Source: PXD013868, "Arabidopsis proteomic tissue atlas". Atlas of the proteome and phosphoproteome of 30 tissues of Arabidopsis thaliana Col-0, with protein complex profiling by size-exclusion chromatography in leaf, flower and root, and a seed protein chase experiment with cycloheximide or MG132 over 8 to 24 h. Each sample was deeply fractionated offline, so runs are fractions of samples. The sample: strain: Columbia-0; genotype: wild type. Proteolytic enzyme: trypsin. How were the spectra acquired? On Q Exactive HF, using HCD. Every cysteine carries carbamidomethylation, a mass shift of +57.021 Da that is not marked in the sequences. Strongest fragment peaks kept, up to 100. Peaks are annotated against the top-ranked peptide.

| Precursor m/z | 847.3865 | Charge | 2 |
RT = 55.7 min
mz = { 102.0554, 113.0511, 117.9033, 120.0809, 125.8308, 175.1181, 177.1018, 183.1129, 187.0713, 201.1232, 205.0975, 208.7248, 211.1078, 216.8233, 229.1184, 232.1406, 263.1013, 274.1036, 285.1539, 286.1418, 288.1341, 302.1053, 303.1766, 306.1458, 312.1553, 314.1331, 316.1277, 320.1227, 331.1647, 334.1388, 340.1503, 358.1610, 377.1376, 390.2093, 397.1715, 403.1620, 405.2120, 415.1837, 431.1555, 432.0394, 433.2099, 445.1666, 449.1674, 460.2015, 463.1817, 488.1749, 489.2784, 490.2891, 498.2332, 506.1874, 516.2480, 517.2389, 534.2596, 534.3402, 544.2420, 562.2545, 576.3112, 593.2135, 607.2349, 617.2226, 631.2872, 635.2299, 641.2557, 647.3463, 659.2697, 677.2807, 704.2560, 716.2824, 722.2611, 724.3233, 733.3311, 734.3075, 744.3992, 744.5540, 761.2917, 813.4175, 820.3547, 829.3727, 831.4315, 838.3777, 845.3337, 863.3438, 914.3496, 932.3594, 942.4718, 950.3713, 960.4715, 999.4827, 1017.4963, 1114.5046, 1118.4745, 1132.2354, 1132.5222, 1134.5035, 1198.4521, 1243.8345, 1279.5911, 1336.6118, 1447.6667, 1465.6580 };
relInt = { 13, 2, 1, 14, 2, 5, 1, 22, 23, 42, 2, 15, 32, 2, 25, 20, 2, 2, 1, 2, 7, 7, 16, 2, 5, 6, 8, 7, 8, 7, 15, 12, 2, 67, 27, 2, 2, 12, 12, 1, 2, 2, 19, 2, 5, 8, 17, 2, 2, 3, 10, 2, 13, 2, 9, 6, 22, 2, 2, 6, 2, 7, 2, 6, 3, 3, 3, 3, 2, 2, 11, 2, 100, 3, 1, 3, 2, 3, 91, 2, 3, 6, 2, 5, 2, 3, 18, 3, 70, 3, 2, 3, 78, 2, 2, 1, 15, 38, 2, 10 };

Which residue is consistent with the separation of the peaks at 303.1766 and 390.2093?
The residue matching the gap of 87.0327 is serine (S), residue mass 87.0320.

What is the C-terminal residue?
R, that is, arginine.

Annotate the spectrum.
102.0554 a1, 120.0809 imm. F, 175.1181 y1, 177.1018 GF-CO internal, 187.0713 EG internal, 201.1232 a2, 205.0975 GF internal, 211.1078 b2-H2O, 229.1184 b2, 232.1406 y2, 263.1013 FD internal, 274.1036 GES internal, 286.1418 VEG internal, 303.1766 y3, 314.1331 ESP internal, 316.1277 EGF-H2O internal, 320.1227 GFD internal, 334.1388 EGF internal, 340.1503 b3-H2O, 358.1610 b3, 390.2093 y4, 397.1715 b4-H2O, 415.1837 b4, 433.2099 VEGF internal, 449.1674 EGFD internal, 489.2784 y5, 534.2596 a5, 544.2420 b5-H2O, 562.2545 b5, 576.3112 y6, 631.2872 y13-H2O^2+, 647.3463 y7, 659.2697 b6-H2O, 677.2807 b6, 716.2824 b7-H2O, 724.3233 y15-H2O^2+, 733.3311 y15^2+, 744.3992 y8, 813.4175 y9-H2O, 831.4315 y9, 838.3777 parent-H2O^2+, 845.3337 b8-H2O, 863.3438 b8, 932.3594 b9-H2O, 942.4718 y10-H2O, 950.3713 b9, 960.4715 y10, 999.4827 y11-H2O, 1017.4963 y11, 1114.5046 y12-H2O, 1118.4745 b11, 1132.5222 y12, 1279.5911 y13, 1336.6118 y14, 1465.6580 y15

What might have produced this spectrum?
  EVEGFDGESPASVSAGR (prob. 0.99)

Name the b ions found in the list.
b2, b3, b4, b5, b6, b8, b9 and b11.

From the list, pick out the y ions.
y1, y2, y3, y4, y5, y6, y7, y8, y9, y10, y11, y12, y13, y14 and y15.